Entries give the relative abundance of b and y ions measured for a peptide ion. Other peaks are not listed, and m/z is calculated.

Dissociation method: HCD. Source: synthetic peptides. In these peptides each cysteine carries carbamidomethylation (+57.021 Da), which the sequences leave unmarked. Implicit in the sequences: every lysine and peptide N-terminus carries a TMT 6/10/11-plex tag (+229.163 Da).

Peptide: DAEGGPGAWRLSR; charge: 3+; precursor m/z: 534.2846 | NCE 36
[175.119, 43%] y1;
[262.151, 12%] y2;
[345.197, 22%] b1;
[359.211, 7%] y5(2+);
[375.235, 19%] y3;
[416.234, 20%] b2;
[471.767, 13%] y8(2+);
[528.789, 78%] y10(2+);
[545.277, 33%] b3;
[593.310, 20%] y11(2+);
[602.298, 22%] b4;
[613.809, 24%] b10(2+);
[628.828, 100%] y12(2+);
[659.320, 93%] b5;
[713.867, 30%] b12(2+);
[813.394, 19%] b7;
[884.431, 14%] b8

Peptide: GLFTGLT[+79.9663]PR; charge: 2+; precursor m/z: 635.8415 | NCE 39
[175.119, 23%] y1;
[272.172, 100%] y2;
[287.192, 7%] b1;
[400.276, 16%] b2;
[547.344, 13%] b3;
[648.392, 10%] b4;
[705.413, 17%] b5;
[818.497, 8%] b6

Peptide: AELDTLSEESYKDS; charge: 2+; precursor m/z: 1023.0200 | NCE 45
[301.207, 79%] b1;
[430.250, 100%] b2;
[543.334, 17%] b3;
[578.335, 10%] y3;
[658.361, 76%] b4;
[741.398, 14%] y4;
[759.409, 19%] b5;
[828.430, 5%] y5;
[872.493, 6%] b6;
[957.473, 1%] y6;
[959.525, 4%] b7;
[1086.515, 1%] y7;
[1088.567, 3%] b8;
[1173.547, 2%] y8;
[1217.610, 2%] b9

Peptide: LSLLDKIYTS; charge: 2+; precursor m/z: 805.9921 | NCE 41
[207.098, 3%] y2;
[343.254, 49%] b1;
[430.286, 63%] b2;
[543.370, 47%] b3;
[564.873, 51%] b6(2+);
[621.415, 21%] b7(2+);
[656.454, 27%] b4;
[702.947, 13%] b8(2+);
[753.471, 7%] b9(2+);
[771.481, 100%] b5;
[840.503, 28%] y5;
[955.530, 10%] y6;
[1068.614, 7%] y7;
[1128.739, 2%] b6;
[1181.698, 3%] y8;
[1268.730, 8%] y9

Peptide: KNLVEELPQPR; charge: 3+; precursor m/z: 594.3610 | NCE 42
[175.119, 16%] y1;
[272.172, 25%] y2;
[294.218, 21%] b1(2+);
[351.239, 41%] b2(2+);
[407.781, 55%] b3(2+);
[457.315, 26%] b4(2+);
[497.283, 40%] y4;
[521.837, 54%] b5(2+);
[586.358, 100%] b6(2+);
[587.428, 5%] b1;
[610.367, 31%] y5;
[642.900, 31%] b7(2+);
[739.410, 21%] y6;
[868.452, 23%] y7;
[913.624, 4%] b4;
[967.521, 18%] y8;
[1171.709, 6%] b6;
[1194.648, 8%] y10

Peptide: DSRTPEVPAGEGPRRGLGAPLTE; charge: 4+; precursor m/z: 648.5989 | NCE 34
[148.060, 21%] y1;
[249.108, 45%] y2;
[294.669, 34%] b3(2+);
[345.197, 100%] b1;
[362.192, 2%] y3;
[432.229, 3%] b2;
[458.240, 28%] b6(2+);
[459.245, 14%] y4;
[507.775, 13%] b7(2+);
[526.618, 1%] y16(3+);
[530.282, 3%] y5;
[556.301, 3%] b8(2+);
[560.295, 5%] b14(3+);
[583.836, 3%] y11(2+);
[588.330, 3%] b3;
[591.819, 5%] b9(2+);
[612.346, 80%] y12(2+);
[620.330, 10%] b10(2+);
[631.336, 2%] b16(3+);
[669.031, 1%] b17(3+);
[684.852, 30%] b11(2+);
[688.038, 3%] b18(3+);
[700.388, 3%] y7;
[705.378, 2%] y14(2+);
[711.717, 2%] b19(3+);
[713.362, 2%] b12(2+);
[740.897, 2%] y15(2+);
[744.068, 5%] b20(3+);
[749.733, 29%] y22(3+);
[781.763, 2%] b21(3+);
[789.423, 22%] y16(2+);
[838.958, 9%] y17(2+);
[903.479, 2%] y18(2+);
[952.005, 10%] y19(2+);
[1002.529, 3%] y20(2+);
[1003.042, 3%] b17(2+);
[1014.542, 2%] b7

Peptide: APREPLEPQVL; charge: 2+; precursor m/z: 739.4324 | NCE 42
[132.102, 15%] y1;
[231.170, 18%] y2;
[301.207, 67%] b1;
[359.229, 4%] y3;
[390.732, 13%] b5(2+);
[398.260, 2%] b2;
[447.274, 27%] b6(2+);
[456.282, 16%] y4;
[511.795, 100%] b7(2+);
[554.361, 13%] b3;
[560.322, 65%] b8(2+);
[624.351, 65%] b9(2+);
[673.885, 5%] b10(2+);
[683.404, 18%] b4;
[780.457, 3%] b5;
[795.461, 1%] y7;
[893.541, 9%] b6;
[1022.583, 34%] b7;
[1119.636, 2%] b8;
[1177.658, 8%] y10;
[1247.695, 7%] b9